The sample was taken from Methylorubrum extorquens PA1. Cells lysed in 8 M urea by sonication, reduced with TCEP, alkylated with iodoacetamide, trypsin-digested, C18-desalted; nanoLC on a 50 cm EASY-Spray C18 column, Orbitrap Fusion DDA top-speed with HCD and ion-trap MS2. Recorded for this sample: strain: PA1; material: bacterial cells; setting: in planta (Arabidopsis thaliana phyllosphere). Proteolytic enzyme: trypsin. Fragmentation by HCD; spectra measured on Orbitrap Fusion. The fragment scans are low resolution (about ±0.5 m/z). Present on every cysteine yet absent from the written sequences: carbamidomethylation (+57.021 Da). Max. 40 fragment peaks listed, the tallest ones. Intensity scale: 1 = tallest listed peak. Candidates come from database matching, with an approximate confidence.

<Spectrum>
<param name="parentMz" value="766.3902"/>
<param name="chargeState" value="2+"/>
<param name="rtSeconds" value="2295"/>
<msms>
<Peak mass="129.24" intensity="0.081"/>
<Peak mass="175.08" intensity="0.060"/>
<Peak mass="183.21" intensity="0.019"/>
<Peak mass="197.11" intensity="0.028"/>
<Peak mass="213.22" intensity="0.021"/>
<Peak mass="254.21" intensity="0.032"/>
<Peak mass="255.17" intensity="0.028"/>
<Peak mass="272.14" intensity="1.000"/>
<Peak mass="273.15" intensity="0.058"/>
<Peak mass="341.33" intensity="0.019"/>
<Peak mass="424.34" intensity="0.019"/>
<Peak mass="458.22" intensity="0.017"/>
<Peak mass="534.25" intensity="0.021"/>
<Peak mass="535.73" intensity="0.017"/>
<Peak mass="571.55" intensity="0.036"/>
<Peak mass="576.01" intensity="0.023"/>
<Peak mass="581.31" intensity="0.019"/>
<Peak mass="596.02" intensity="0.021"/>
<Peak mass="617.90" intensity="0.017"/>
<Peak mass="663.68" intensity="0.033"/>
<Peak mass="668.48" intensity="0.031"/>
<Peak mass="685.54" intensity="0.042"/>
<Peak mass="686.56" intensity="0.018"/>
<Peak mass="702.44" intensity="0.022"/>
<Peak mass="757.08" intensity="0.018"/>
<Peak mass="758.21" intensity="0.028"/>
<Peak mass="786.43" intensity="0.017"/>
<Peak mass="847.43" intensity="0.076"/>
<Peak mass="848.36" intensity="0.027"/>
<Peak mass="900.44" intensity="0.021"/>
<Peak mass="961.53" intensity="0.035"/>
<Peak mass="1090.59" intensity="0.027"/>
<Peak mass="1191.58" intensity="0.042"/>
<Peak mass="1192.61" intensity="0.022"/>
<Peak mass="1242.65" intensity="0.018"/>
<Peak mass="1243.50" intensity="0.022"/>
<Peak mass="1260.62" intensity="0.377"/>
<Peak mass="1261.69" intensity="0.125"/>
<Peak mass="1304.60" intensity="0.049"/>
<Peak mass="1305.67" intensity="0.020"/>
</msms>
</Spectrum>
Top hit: KVLTENPSEFDPR
Certainty: secure
Mods: none; Calculated mass: 1530.7678 Da; Error: -1.3 ppm; Matched intensity: 82%; Source protein: Fructose-1,6-bisphosphate aldolase (fba, A0A1S1NYK5); Residues: 290-302; Organism: Methylorubrum extorquens; Measured neutral mass: 1530.766 Da; Order not fixed by the main ion series: P7-E9, F10-D11
Peak annotations:
272.14,y2
1260.62,b11
1261.69,b11 isotope
847.43,y7
175.08,y1
1304.60,y11
685.54,b6
1191.58,y10
571.55,b5
961.53,y8
254.21,y2-H2O
668.48,b6-NH3
1090.59,y9
848.36,y7 isotope
702.44,y12^2
1192.61,y10 isotope
1243.50,b11-NH3
534.25,y4
1305.67,y11 isotope
341.33,b3
424.34,b4-H2O
686.56,b6 isotope
1242.65,b11-H2O